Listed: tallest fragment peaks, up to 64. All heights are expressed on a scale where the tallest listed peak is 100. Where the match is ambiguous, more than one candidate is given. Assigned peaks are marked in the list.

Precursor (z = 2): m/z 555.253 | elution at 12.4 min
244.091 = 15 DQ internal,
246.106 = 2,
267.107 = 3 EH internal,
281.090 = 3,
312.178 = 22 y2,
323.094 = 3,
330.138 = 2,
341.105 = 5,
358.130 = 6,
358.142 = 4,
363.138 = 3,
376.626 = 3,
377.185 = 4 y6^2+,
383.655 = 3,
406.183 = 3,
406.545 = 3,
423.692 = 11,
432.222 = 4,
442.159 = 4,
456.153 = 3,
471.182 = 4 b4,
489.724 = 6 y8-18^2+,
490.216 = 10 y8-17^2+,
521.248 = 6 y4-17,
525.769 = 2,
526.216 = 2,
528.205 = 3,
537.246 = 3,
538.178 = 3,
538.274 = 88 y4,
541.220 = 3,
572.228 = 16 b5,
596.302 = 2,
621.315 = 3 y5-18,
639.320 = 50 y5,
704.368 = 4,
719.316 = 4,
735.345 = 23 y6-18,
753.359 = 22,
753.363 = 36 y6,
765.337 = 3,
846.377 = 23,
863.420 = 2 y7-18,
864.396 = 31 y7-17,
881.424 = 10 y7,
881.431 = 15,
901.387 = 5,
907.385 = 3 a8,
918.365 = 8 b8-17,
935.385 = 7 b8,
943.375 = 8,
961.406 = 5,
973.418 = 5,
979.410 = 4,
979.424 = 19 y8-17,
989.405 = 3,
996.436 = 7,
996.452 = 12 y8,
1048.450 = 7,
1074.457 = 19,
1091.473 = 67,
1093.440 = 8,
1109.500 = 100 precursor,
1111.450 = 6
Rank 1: [+42.0106]-ADQNTPEHR [firm]
Modifications: acetylation on the N-terminus; Theoretical neutral mass: 1108.4897 Da; Intensity explained: 62%; Bond coverage: 7 of 8; Observed mass: 1108.491 Da; Stretches of unproven order: P6-E7

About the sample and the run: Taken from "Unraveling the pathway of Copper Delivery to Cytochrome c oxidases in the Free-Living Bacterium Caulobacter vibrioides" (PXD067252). Sample organism: Caulobacter vibrioides NA1000. The sample: strain: NA1000; material: whole cells. The sample was digested using trypsin. Which instrument? timsTOF Pro.